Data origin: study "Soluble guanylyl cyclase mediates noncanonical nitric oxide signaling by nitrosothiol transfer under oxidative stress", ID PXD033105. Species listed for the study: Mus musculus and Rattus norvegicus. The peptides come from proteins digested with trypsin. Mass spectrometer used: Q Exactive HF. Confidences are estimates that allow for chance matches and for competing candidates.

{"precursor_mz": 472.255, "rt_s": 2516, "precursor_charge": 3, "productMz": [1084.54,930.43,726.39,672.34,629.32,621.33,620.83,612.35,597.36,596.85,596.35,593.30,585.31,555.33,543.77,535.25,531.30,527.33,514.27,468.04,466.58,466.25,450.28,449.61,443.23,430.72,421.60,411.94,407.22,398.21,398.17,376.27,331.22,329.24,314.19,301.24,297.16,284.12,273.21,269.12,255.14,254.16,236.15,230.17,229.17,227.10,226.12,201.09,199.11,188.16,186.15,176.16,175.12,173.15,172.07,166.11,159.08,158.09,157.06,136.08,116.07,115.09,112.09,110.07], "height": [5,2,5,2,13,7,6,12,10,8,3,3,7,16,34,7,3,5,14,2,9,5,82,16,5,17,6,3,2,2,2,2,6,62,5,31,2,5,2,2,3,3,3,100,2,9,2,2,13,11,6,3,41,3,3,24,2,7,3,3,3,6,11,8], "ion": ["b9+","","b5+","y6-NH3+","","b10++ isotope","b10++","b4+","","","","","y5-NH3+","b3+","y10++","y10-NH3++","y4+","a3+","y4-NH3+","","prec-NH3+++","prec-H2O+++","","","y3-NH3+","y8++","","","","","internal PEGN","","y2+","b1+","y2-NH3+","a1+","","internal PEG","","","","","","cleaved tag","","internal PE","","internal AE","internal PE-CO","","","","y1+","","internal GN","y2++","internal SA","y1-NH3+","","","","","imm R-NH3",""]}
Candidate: [TMT6plex]-VPEGNSAAERR, 0.99
Backbone bonds with an ion: 7 of 10
Protein match: 2-oxoglutarate and iron-dependent oxygenase domain-containing protein 3 (Ogfod3, Q5M843)
Position in protein: 11-21
Taxon: Rattus norvegicus
Measured neutral mass: 1413.743 Da